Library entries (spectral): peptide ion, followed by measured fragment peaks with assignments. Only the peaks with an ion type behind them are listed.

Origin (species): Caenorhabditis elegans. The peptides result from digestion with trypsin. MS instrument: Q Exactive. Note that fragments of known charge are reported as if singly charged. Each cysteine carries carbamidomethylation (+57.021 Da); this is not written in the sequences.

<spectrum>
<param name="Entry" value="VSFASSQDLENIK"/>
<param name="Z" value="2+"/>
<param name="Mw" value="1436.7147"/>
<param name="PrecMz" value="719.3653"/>
<m_z>159.113 187.108 242.187 306.145 316.165 503.283 616.365 731.401 946.482 1033.509 1104.551</m_z>
<intensity>18 17 21 23 73 11 21 32 23 100 65</intensity>
<assignment>"a2" "b2" "y2-H2O" "SFA internal" "b3-H2O" "y4" "y5" "y6" "y8" "y9" "y10"</assignment>
</spectrum>
P(correct): 99%

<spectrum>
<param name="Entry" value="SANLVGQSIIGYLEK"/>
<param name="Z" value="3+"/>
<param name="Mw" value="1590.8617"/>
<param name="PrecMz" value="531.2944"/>
<m_z>147.113 159.076 200.138 228.135 258.147 273.119 276.156 334.175 358.206 386.204 389.240 398.238 485.271 609.323 722.412</m_z>
<intensity>16 12 20 8 8 49 11 22 11 25 10 7 26 71 100</intensity>
<assignment>"y1" "b2" "NL-CO internal" "NL internal" "y2-H2O" "b3" "y2" "IGY internal" "a4" "b4" "y3" "ANLV internal" "b5" "y5" "y6"</assignment>
</spectrum>
P(correct): 99%

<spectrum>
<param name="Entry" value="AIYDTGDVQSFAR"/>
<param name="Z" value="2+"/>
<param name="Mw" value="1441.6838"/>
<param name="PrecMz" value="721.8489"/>
<m_z>157.133 175.118 185.128 279.096 480.254 539.250 608.318 707.385 822.400 879.431 980.477 1095.496 1258.569</m_z>
<intensity>100 16 26 40 10 11 45 19 15 56 100 80 70</intensity>
<assignment>"a2" "y1" "b2" "YD internal" "y4" "y10-H2O²⁺" "y5" "y6" "y7" "y8" "y9" "y10" "y11"</assignment>
</spectrum>
P(correct): 99%

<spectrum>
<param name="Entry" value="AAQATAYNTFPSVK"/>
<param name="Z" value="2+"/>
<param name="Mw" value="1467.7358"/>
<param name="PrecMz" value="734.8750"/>
<m_z>143.081 147.112 200.103 271.139 342.179 430.266 577.334 955.487 1127.567</m_z>
<intensity>14 19 19 49 15 100 8 10 45</intensity>
<assignment>"b2" "y1" "AQ internal" "b3" "b4" "y4" "y5" "y8" "y10"</assignment>
</spectrum>
P(correct): 99%

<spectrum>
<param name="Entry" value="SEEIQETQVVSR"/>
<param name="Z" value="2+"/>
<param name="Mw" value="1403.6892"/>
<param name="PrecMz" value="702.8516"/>
<m_z>175.118 217.082 346.123 361.217 689.388 818.429 946.489</m_z>
<intensity>29 100 50 21 80 32 94</intensity>
<assignment>"y1" "b2" "b3" "y3" "y6" "y7" "y8"</assignment>
</spectrum>
P(correct): 99%